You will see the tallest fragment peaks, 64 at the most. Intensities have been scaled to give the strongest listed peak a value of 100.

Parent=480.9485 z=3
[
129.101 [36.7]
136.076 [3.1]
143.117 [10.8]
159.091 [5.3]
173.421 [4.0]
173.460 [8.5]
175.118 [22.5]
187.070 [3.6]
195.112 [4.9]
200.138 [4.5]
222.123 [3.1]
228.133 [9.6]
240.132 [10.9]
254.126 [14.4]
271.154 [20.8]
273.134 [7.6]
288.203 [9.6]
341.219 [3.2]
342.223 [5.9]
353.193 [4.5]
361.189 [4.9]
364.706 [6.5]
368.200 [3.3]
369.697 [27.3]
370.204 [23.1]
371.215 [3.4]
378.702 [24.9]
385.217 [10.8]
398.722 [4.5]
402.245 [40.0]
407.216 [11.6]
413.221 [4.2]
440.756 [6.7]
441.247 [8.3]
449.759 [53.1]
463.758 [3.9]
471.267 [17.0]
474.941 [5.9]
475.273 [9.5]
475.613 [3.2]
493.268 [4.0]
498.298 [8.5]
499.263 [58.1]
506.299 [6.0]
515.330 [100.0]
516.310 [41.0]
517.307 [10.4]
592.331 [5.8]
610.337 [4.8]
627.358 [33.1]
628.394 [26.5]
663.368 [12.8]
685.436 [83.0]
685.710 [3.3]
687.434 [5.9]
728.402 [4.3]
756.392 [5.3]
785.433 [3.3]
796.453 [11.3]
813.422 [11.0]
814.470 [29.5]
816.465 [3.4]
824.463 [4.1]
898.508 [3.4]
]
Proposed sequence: NRVEKEGILNIR
Conf.: 99%
Runners-up: nothing close
Mods: none
Elemental formula: C61H109N21O19
Calculated mass: 1439.8209 Da
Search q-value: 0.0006
Taxon: Fusobacterium nucleatum
Interpreted peaks:
[
129.101 [36.7] [?]
136.076 [3.1] [?]
143.117 [10.8] [?]
159.091 [5.3] [?]
173.421 [4.0] [?]
173.460 [8.5] [?]
175.118 [22.5] [y1]
187.070 [3.6] [int EG]
195.112 [4.9] [?]
200.138 [4.5] [int LN-CO]
222.123 [3.1] [?]
228.133 [9.6] [int LN]
240.132 [10.9] [?]
254.126 [14.4] [b2-NH3]
271.154 [20.8] [b2]
273.134 [7.6] [?]
288.203 [9.6] [y2]
341.219 [3.2] [int ILN]
342.223 [5.9] [a3]
353.193 [4.5] [b3-NH3]
361.189 [4.9] [?]
364.706 [6.5] [?]
368.200 [3.3] [?]
369.697 [27.3] [b6-H2O^2+]
370.204 [23.1] [?]
371.215 [3.4] [?]
378.702 [24.9] [b6^2+]
385.217 [10.8] [y3-NH3]
398.722 [4.5] [?]
402.245 [40.0] [y3]
407.216 [11.6] [b7^2+]
413.221 [4.2] [?]
440.756 [6.7] [?]
441.247 [8.3] [?]
449.759 [53.1] [?]
463.758 [3.9] [b8^2+]
471.267 [17.0] [a4]
474.941 [5.9] [precursor-H2O^3+]
475.273 [9.5] [precursor-NH3^3+]
475.613 [3.2] [?]
493.268 [4.0] [?]
498.298 [8.5] [y4-NH3]
499.263 [58.1] [b4]
506.299 [6.0] [?]
515.330 [100.0] [y4]
516.310 [41.0] [?]
517.307 [10.4] [?]
592.331 [5.8] [?]
610.337 [4.8] [b5-NH3]
627.358 [33.1] [b5]
628.394 [26.5] [?]
663.368 [12.8] [?]
685.436 [83.0] [y6]
685.710 [3.3] [?]
687.434 [5.9] [?]
728.402 [4.3] [a6]
756.392 [5.3] [b6]
785.433 [3.3] [?]
796.453 [11.3] [?]
813.422 [11.0] [b7]
814.470 [29.5] [y7]
816.465 [3.4] [?]
824.463 [4.1] [?]
898.508 [3.4] [?]
]

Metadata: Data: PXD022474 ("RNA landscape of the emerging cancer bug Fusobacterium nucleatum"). Taxon: Fusobacterium nucleatum subsp. nucleatum ATCC 23726. Sample details: strain: ATCC 23726. For digestion, trypsin was used. The instrument was Orbitrap Fusion, and the fragmentation method was HCD.